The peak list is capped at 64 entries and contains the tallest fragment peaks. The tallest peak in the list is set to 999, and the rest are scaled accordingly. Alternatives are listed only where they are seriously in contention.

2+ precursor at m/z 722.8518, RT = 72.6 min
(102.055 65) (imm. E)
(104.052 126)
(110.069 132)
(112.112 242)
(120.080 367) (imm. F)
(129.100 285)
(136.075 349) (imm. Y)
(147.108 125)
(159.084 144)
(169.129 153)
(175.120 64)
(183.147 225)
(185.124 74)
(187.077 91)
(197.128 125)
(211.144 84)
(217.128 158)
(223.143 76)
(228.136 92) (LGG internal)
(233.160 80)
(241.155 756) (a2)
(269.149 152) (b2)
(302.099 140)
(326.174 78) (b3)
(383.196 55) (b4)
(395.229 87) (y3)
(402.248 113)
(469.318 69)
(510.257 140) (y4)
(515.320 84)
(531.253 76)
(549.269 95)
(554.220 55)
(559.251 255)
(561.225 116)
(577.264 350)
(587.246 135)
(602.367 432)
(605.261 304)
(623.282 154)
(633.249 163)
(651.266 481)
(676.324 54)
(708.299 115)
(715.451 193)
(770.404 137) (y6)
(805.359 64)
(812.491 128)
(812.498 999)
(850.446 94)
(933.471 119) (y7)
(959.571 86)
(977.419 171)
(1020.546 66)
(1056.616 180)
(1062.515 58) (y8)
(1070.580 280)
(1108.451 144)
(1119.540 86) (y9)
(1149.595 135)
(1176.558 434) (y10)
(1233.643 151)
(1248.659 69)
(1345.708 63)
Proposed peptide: [Delta:H(2)C(2)]-ELGGEYFIDFTK (high)
Mods: an acetaldehyde adduct on the N-terminus
Calculated mass: 1443.6922 Da
Error: -2.2 ppm
Backbone bonds with an ion: 7 of 11
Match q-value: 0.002
Neutral mass: 1443.689 Da
Order taken from the database: E1-L2, F7-I8, F10-K12

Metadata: The digesting enzyme was trypsin.